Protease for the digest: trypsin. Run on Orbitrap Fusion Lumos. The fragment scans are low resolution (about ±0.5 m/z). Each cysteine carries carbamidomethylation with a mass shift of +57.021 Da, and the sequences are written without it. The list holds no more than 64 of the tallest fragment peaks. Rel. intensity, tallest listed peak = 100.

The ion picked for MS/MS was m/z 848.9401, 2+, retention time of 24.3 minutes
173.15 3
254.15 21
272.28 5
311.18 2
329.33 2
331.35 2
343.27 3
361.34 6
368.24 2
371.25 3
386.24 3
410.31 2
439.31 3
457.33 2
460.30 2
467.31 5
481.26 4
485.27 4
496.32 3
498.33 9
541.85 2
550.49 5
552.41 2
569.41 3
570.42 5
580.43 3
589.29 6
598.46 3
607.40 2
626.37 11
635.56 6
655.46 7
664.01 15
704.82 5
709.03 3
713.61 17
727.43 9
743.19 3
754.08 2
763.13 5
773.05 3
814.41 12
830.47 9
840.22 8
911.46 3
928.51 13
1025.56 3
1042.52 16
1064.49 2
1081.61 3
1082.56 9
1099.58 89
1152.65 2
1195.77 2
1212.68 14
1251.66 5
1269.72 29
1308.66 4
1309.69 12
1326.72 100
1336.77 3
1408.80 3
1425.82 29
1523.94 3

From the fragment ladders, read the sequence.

Precursor record: m/z 848.9401 | charge 2+ | neutral mass 1695.866 Da.

Starting from water plus a proton (19.018), the y series reads from the C-terminus:
y 361.34: +342.32 = a gap that fits R + W (order open)
y 498.33: +136.99 = H
y 569.41: +71.08 = A
y 626.37: +56.96 = G
y 727.43: +101.06 = T
y 814.41: +86.98 = S
y 928.51: +114.10 = N
y 1042.52: +114.01 = N
y 1099.58: +57.06 = G
y 1212.68: +113.10 = L/I
y 1269.72: +57.04 = G
y 1326.72: +57.00 = G
y 1425.82: +99.10 = V
The last y ion falls 271.05 short of MH+, which corresponds to a gap that fits D + R (order open)

b series from the N-terminal end, starting value H+ (1.007):
b2 173.15: +172.14 = a gap that fits A + T, or D + G (order open)
b3 272.28: +99.13 = V
b4 371.25: +98.97 = V
b 485.27: +114.02 = maybe N, or G + G
b 598.46: +113.19 = L/I
b 655.46: +57.00 = G
b 1336.77: +681.31 = an unassigned stretch
Gap between the last b ion and the whole peptide (MH+, less water): 342.09 = a gap that fits R + W (order open)

Putting the steps together: {172.14}VVGGLGNNSTGAH{342.32}. This is not a full sequence. Read L as L or I.

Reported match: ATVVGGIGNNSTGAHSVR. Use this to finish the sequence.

172.14 = AT (calculated 172.085)
342.32 = SVR (calculated 342.202)
The whole peptide comes to 1695.865 Da, against 1695.866 measured.

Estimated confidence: confident
Peak identities: y14 = 1326.72, y11 = 1099.58, y15 = 1425.82, y13 = 1269.72, b3-H2O = 254.15, y15++ = 713.61, y10 = 1042.52, y14++ = 664.01, y12 = 1212.68, y9 = 928.51, y8 = 814.41, y14-NH3 = 1309.69, y6 = 626.37, y11-NH3 = 1082.56, y4 = 498.33, y7 = 727.43, prec-H2O++ = 840.22, b8 = 655.46, y13++ = 635.56, y3 = 361.34, y16++ = 763.13, b6-H2O = 467.31, b3 = 272.28, a7 = 570.42, y13-H2O = 1251.66, y11++ = 550.49, y14-H2O = 1308.66, y4-NH3 = 481.26, b6 = 485.27, b4 = 371.25, b15 = 1336.77, b7 = 598.46, y10-NH3 = 1025.56, y15-NH3 = 1408.80, b7-H2O = 580.43, y9-NH3 = 911.46, y11-H2O = 1081.61, b2 = 173.15, y5 = 569.41, b5-H2O = 410.31, y5-NH3 = 552.41, a6 = 457.33